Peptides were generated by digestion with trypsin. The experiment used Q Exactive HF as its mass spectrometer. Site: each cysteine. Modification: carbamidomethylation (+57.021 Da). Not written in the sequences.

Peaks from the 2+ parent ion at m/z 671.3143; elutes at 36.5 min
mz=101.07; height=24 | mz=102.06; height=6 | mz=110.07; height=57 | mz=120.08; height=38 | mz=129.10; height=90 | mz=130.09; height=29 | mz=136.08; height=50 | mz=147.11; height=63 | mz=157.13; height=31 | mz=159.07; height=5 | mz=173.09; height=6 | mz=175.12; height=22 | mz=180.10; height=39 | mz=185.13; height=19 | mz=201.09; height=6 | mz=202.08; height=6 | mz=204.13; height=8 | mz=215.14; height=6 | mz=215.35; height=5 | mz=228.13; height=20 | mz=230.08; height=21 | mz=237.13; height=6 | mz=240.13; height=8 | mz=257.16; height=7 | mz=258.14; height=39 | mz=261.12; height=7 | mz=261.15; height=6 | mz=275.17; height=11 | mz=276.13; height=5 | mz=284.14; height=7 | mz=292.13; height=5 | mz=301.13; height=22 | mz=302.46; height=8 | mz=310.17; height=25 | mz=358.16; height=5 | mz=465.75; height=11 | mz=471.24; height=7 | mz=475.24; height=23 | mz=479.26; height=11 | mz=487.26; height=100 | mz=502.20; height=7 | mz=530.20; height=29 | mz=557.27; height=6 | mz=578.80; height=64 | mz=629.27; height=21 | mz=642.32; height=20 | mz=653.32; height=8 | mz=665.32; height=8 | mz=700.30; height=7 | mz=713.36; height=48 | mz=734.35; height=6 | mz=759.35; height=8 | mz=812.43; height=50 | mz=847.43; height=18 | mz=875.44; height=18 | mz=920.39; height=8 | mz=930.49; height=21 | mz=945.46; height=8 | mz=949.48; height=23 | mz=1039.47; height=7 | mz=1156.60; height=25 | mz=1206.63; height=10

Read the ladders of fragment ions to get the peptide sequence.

For precursor m/z 671.3143 and charge 2+: neutral mass 1340.614 Da.

y series | from C-terminus | start H2O + H+ (19.018):
y1 147.11: +128.09 = K
y2 275.17: +128.06 = Q
y4 479.26: +204.09 = a gap that could be F + G
y5 642.32: +163.06 = Y
y6 713.36: +71.04 = A
y7 812.43: +99.07 = V
y8 949.48: +137.05 = H
Going from the last y ion to the whole peptide (MH+): 392.14 = a gap of unknown composition

b ladder as read from the N-terminus, with a proton (1.007) as the base:
b2 230.08: +229.07 = a gap that could be D + N
b4 530.20: +300.12 = a gap that could be H + Y, or N + W
b5 629.27: +99.07 = V
b6 700.30: +71.03 = A
b8 920.39: +220.09 = a gap that could be G + Y
Remaining mass between the last b ion and MH+ - H2O: 403.22 = a gap of unknown composition

Between the cleavages of b 230.08 and y 949.48, by the precursor mass: 163.07 = Y
Between the cleavages of b 920.39 and y 479.26, by the precursor mass: 57.02 = G
Between the cleavages of b 920.39 and y 275.17, by the precursor mass: 147.07 = F

These singly charged ions give only part of the sequence: [gap 229.07]YHVAYGFQK.

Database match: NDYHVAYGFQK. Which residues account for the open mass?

The gap of 229.07 is ND, calculated 229.070.
Total: 1340.615 Da calculated, 1340.614 Da from the precursor.

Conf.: 0.99
What each peak is:
mz,ion
147.11,y1 +K
275.17,y2 +Q
479.26,y4 +GF
642.32,y5 +Y
713.36,y6 +A
812.43,y7 +V
949.48,y8 +H
475.24,y8++
230.08,b2 +ND
530.20,b4 +YH
629.27,b5 +V
700.30,b6 +A
920.39,b8 +YG
129.10,y1-H2O
130.09,y1-NH3
257.16,y2-H2O
258.14,y2-NH3
202.08,a2
502.20,a4
237.13,int. HV
276.13,int. FQ
292.13,int. AYG
301.13,int. YH
471.24,int. YHVA
101.07,imm. Q
110.07,imm. H
120.08,imm. F
136.08,imm. Y